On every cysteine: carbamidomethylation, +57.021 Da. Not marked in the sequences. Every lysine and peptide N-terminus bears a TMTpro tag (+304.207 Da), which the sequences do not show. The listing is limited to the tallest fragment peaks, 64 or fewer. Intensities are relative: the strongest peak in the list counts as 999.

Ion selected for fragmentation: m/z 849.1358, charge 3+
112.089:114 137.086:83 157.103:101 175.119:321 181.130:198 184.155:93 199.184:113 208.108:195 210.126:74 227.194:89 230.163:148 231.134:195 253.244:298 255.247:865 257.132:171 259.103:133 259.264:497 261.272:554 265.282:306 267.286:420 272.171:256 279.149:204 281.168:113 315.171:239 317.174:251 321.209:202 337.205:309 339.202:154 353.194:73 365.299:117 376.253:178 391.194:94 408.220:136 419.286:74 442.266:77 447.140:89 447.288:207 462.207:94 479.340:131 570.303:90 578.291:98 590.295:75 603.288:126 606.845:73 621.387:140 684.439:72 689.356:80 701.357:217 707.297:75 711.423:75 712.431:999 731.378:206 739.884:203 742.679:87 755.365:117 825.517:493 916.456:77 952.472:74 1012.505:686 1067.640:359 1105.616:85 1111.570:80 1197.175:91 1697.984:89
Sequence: AAPPALLEPLQQPVDVSQDPR
Posterior probability: 90%
Modifications: only the fixed ones
Chemical formula: C107[13C]7H186N28[15N]2O35
Error: -0.7 ppm
Bonds covered: 9 of 20
Measured neutral mass: 2544.386 Da
Residues whose order the peaks leave open: P3-A5, L7-E8, P9-Q12, P13-D15, V16-D19
Fragment matches:
y_1: 175.119
y_2: 272.171
int PLQ: 339.202
b_1: 376.253
b_2: 447.288
a_5: 684.439
y_6: 701.357
b_5: 712.431
y_13 2+: 739.884
b_6: 825.517
y_9: 1012.505
b_8: 1067.640

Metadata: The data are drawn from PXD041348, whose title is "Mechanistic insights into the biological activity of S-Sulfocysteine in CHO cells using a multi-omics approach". Source species: Cricetulus griseus. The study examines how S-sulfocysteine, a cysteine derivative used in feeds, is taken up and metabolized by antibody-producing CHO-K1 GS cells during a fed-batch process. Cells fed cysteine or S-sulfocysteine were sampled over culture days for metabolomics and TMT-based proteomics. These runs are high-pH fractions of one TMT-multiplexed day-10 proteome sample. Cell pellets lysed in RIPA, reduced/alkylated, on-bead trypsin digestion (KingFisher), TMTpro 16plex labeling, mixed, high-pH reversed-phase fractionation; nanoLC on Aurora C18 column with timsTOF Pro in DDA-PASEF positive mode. Experimental condition: run type: fraction series; strain: CHO-K1 GS; material: cells; extract: tryptic peptides, high pH reversed-phase fraction; fraction: fraction 2. The sample was digested using trypsin. The instrument in this experiment was timsTOF Pro.